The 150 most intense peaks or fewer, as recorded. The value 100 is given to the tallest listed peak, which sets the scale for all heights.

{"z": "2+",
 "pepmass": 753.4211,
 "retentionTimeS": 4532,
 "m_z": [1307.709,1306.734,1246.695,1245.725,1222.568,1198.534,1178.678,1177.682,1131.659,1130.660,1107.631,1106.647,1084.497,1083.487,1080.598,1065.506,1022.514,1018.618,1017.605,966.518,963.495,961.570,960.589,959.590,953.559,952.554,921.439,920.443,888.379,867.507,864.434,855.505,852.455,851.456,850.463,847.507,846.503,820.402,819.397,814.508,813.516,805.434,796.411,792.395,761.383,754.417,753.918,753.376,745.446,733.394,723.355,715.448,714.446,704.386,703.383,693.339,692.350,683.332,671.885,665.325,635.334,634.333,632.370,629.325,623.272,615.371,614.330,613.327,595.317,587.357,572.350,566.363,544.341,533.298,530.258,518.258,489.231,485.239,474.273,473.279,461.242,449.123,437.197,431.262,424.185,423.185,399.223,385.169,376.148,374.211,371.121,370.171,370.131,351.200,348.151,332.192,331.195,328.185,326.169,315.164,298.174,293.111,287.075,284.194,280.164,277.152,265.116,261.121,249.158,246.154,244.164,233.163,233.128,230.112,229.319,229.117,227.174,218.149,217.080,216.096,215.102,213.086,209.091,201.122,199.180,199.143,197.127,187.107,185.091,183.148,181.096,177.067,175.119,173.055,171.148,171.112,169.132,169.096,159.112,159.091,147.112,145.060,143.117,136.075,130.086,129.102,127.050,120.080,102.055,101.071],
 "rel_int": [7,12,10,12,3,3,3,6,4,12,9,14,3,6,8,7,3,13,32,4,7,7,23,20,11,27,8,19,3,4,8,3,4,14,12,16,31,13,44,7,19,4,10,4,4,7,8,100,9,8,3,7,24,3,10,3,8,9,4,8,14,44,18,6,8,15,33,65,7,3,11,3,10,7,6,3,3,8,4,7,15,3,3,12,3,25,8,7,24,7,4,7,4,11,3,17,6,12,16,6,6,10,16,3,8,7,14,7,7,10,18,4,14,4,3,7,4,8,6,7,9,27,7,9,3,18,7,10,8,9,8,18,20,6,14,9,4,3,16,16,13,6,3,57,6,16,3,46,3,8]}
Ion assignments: y1 +K = 147.112, y2 +A = 218.149, y3 +N = 332.192, y4 +V = 431.262, y5 +L = 544.341, y6 +A = 615.371, y7 +V = 714.446, y8 +V = 813.516, y9 +F = 960.589, y10 +G = 1017.605, y12 +DL = 1245.725, y13++ +P = 671.885, b2 +YP = 261.121, b3 +D = 376.148, b4 +L = 489.231, b7 +GFV = 792.395, y1-H2O = 129.102, y1-NH3 = 130.086, y2-NH3 = 201.122, y3-NH3 = 315.164, a2 = 233.128, a3 = 348.151, int. VAL = 284.194, int. PDL = 326.169, int. PDLGF = 530.258, int. PDLGFV = 629.325, immonium F = 120.080, immonium Y = 136.075, y7 isotope = 715.448
ID: YPDLGFVVALVNAK, firm, 99%
Modifications: none | Calculated mass: 1504.8290 Da | Precursor error: -0.9 ppm | Cleavages seen: 13 of 13 | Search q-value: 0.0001 | Protein match: Lipid-A-disaccharide synthase (lpxB, Q9KPW5) | Position in protein: 221-234 | Protein's organism: Vibrio cholerae | Measured neutral mass: 1504.828 Da | Order taken from the database: none

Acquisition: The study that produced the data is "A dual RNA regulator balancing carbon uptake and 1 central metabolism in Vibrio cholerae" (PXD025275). Sample source (organism): Vibrio cholerae O1 biovar El Tor str. N16961. Experimental condition: material: cell lysate immunoprecipitate; genotype: wild type with SPA-tagged vcdP over-expression plasmid; treatment: anti-FLAG pull-down; medium: LB; time: mid-log phase. Enzyme: trypsin. Precursors were fragmented using HCD; instrument: Q Exactive Plus.